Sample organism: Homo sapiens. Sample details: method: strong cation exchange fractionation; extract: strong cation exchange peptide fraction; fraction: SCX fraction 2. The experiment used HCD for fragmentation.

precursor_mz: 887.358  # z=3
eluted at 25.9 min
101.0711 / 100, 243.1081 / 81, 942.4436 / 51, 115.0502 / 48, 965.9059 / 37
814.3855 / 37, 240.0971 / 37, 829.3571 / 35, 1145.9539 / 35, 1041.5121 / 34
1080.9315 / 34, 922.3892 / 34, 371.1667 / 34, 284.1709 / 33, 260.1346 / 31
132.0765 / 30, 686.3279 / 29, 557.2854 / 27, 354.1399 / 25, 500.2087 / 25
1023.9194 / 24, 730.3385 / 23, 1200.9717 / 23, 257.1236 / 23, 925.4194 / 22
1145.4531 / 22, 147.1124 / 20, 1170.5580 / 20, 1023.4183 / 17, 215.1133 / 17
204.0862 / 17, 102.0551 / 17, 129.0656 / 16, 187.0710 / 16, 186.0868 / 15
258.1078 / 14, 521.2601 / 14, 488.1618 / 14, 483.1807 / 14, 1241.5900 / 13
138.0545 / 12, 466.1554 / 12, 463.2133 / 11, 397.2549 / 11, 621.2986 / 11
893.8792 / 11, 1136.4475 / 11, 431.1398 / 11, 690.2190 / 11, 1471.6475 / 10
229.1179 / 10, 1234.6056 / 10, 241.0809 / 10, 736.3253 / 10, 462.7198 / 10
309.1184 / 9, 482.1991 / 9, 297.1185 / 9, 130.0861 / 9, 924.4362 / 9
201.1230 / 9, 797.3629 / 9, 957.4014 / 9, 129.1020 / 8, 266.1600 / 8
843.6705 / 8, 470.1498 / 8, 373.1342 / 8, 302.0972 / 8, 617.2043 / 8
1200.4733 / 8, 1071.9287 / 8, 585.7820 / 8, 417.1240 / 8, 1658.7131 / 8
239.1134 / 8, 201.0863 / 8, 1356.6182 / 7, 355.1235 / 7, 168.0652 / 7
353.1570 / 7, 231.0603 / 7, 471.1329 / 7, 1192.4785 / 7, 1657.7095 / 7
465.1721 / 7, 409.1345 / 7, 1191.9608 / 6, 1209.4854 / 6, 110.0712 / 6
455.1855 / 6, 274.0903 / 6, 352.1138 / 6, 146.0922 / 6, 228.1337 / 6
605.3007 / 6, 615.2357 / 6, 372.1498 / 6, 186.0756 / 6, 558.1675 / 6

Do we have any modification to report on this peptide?
Yes. What should be reported: carbamidomethylation on C21.

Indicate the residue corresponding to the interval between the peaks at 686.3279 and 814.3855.
Difference 128.0576, in line with glutamine (Q) (residue mass 128.0586).

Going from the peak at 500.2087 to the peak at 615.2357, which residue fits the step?
With a residue mass of 115.0269, aspartate (D) matches the gap of 115.0270.

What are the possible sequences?
GGQQEDDSGEGEDDAEVQQEC(+57.02)LHK, probability 99%

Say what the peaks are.
* 101.0711 = Q immonium
* 102.0551 = E immonium
* 110.0712 = H immonium
* 115.0502 = b2
* 129.1020 = y1-H2O
* 130.0861 = y1-NH3
* 147.1124 = y1
* 186.0868 = internal GQ
* 187.0710 = internal GE
* 201.0863 = internal AE
* 201.1230 = internal EV-CO
* 215.1133 = a3
* 228.1337 = internal VQ
* 229.1179 = internal EV
* 231.0603 = internal DD
* 240.0971 = internal QE-H2O
* 243.1081 = b3
* 257.1236 = internal QQ
* 258.1078 = internal QE
* 266.1600 = y2-H2O
* 284.1709 = y2
* 302.0972 = internal GED
* 353.1570 = b4-H2O
* 354.1399 = b4-NH3
* 355.1235 = internal QED-H2O
* 371.1667 = b4
* 373.1342 = internal QED
* 397.2549 = y3
* 417.1240 = internal GEDD
* 431.1398 = internal EGED
* 462.7198 = y7-H2O++
* 463.2133 = y7-NH3++
* 482.1991 = b5-H2O
* 483.1807 = b5-NH3
* 488.1618 = internal QEDD
* 500.2087 = b5
* 521.2601 = y8++
* 557.2854 = y4
* 585.7820 = y9++
* 615.2357 = b6
* 621.2986 = y10++
* 686.3279 = y5
* 736.3253 = y12++
* 797.3629 = y6-NH3
* 814.3855 = y6
* 829.3571 = y14++
* 893.8792 = y15++
* 922.3892 = y16++
* 924.4362 = y7-H2O
* 925.4194 = y7-NH3
* 942.4436 = y7
* 957.4014 = y17-NH3++
* 965.9059 = y17++
* 1023.4183 = y18++
* 1023.9194 = y18++ isotope
* 1041.5121 = y8
* 1071.9287 = y19-H2O++
* 1080.9315 = y19++
* 1136.4475 = y20-H2O++
* 1145.4531 = y20++
* 1145.9539 = y20++ isotope
* 1170.5580 = y9
* 1200.4733 = y21-H2O++
* 1200.9717 = y21-NH3++
* 1209.4854 = y21++
* 1241.5900 = y10
* 1356.6182 = y11
* 1471.6475 = y12
* 1657.7095 = y14
* 1658.7131 = y14 isotope

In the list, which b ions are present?
b2, b3, b4, b5 and b6.

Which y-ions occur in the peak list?
y1, y2, y3, y4, y5, y6, y7, y8, y9, y10, y11, y12, y14, y15, y16, y17, y18, y19, y20 and y21.